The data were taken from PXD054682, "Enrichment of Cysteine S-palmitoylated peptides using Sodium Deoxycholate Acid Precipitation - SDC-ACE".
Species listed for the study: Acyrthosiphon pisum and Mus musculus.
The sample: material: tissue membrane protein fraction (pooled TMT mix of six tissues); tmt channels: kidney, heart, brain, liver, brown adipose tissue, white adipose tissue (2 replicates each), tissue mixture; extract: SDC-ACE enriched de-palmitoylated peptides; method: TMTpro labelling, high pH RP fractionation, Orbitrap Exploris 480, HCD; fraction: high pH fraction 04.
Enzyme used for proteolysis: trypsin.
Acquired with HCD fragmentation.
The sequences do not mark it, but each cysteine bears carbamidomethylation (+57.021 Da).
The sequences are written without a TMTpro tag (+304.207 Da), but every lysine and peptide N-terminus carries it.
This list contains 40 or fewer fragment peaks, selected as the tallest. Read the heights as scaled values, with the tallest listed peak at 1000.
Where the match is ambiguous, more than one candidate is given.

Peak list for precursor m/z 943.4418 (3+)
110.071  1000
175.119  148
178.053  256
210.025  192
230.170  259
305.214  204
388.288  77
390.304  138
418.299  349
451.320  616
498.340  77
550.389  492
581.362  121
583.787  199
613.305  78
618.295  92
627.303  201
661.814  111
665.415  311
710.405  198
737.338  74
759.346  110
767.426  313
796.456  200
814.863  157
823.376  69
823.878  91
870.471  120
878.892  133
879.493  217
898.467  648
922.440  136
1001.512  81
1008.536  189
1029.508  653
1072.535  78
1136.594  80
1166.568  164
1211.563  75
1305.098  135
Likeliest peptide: IYEGMMHSSCQQEM[+15.9949]MDVK 90% / IYEGMMHSSCQQEMM[+15.9949]DVK 5%
PTMs: oxidation on M14
Molecular formula: C105[13C]14H192N26[15N]4O38S5
Theoretical neutral mass: 2827.2968 Da
Precursor mass error: +2.4 ppm
Matched intensity: 80%
Organism: Mus musculus
Order not fixed by the main ion series: S9-Q11, E13-M14
Peaks accounted for for the leading candidate: immonium H = 110.071, tag ion = 305.214, a1+ = 390.304, b1+ = 418.299, y1+ = 451.320, y2+ = 550.389, b2+ = 581.362, b7++ = 583.787, b8-H2O++ = 618.295, b8++ = 627.303, b9-H2O++ = 661.814, y3+ = 665.415, b3+ = 710.405, b4+ = 767.426, y4+ = 796.456, b11++ = 814.863, a5+ = 870.471, b12++ = 878.892, y5-CH4SO+ = 879.493, b5+ = 898.467, a6+ = 1001.512, y6-CH4SO+ = 1008.536, b6+ = 1029.508, y6+ = 1072.535, y7-CH4SO+ = 1136.594, b7+ = 1166.568